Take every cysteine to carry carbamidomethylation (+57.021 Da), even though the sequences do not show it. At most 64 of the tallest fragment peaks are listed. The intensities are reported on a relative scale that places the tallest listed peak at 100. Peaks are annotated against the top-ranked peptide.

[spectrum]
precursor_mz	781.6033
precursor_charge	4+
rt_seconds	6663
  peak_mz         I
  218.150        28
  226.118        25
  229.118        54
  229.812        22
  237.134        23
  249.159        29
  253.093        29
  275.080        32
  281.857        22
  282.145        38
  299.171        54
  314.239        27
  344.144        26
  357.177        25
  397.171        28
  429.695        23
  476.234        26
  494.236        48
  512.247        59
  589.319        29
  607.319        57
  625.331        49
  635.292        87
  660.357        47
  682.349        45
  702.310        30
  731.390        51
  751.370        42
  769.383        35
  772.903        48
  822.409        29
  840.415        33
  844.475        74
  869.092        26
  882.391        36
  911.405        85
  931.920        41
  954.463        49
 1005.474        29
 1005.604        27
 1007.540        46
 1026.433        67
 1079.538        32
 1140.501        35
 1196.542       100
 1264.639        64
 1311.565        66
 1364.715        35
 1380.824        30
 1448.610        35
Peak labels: internal ID at 229.118 | internal HD at 253.093 | internal NC at 275.080 | b5-H2O at 494.236 | b5 at 512.247 | b6-H2O at 607.319 | b6 at 625.331 | y5 at 635.292 | b7 at 682.349 | b8-H2O at 751.370 | b8 at 769.383 | b9-H2O at 822.409 | b9 at 840.415 | y15++ at 882.391 | y7 at 911.405 | y16++ at 931.920 | b10 at 954.463 | y8 at 1026.433 | y10 at 1196.542 | y11 at 1311.565 | y12 at 1448.610
Leading candidate: HSLSSLGSANCFVDSLHDGIDFECNVSR
Est. probability: 0.99
Close rivals: none
PTMs: only the fixed ones
Molecular formula: C130H199N39O47S2
Theoretical neutral mass: 3122.3822 Da
Precursor mass error: +0.6 ppm
Protein: Heat shock 70 kDa protein 14 (hspa14, A0A8P4K1N9)
Residues: 296-323
Precursor neutral mass: 3122.384 Da
Order not shown by the fragments: H1-S5, C11-F12, D14-L16, G19-I20, F22-E23, C24-R28

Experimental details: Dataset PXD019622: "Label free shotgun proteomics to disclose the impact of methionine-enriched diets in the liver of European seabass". Organism(s): Dicentrarchus labrax. Sample details: material: liver; time: 85 days of feeding. Protease for the digest: trypsin. Instrument of acquisition: Q Exactive.